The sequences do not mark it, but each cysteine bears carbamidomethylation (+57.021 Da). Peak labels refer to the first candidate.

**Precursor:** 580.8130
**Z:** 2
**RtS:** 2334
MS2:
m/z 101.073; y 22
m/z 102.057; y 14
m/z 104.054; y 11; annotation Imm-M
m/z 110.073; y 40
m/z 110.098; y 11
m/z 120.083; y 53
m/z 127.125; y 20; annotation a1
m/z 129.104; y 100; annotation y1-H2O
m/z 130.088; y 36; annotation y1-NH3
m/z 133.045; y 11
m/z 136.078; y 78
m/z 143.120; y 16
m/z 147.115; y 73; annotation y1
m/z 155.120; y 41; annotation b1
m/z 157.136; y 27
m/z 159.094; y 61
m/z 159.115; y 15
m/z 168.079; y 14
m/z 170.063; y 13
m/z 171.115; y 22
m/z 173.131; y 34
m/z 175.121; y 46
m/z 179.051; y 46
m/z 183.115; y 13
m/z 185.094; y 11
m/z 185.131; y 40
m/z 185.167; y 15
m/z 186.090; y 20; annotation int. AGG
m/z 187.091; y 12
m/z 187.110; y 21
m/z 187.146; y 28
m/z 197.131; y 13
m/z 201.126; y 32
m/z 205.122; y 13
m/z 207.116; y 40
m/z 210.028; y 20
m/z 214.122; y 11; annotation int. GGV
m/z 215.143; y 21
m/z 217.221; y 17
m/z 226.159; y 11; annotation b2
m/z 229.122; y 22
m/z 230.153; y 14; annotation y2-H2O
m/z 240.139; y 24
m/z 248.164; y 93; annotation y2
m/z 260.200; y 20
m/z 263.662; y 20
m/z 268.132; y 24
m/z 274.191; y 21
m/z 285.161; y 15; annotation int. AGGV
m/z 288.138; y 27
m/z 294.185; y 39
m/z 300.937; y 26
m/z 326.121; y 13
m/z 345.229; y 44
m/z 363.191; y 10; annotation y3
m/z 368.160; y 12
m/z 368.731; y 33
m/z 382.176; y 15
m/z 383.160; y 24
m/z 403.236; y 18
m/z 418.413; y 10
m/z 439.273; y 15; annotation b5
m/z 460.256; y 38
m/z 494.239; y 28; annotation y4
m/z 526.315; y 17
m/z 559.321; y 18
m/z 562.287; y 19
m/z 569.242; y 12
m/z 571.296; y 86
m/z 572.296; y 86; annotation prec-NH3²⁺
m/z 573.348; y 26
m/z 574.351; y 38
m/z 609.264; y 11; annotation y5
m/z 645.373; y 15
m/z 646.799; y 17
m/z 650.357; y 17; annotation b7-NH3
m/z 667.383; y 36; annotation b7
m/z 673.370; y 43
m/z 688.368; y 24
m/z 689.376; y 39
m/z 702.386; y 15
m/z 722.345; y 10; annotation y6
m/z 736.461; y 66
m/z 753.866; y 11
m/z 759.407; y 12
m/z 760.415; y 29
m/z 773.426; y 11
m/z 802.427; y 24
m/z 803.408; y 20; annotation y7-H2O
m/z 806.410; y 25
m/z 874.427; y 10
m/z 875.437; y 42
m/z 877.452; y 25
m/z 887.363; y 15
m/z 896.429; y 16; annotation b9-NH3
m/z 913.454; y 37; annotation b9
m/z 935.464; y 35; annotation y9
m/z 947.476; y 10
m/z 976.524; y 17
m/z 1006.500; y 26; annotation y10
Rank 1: [Delta:H(2)C(2)]-KAGGVLDMDTK
Assignment confidence: fairly high
Calculated monoisotopic mass: 1159.5907 Da | Precursor mass error: +17.9 ppm | Share of listed intensity explained: 29% | Bonds covered: 8 of 10 | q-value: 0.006 | Measured neutral mass: 1159.611 Da

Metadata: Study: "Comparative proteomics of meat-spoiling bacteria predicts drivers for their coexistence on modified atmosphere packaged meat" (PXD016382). Protein digestion was performed with trypsin. Spectra were acquired by HCD fragmentation; the instrument was Q Exactive HF-X.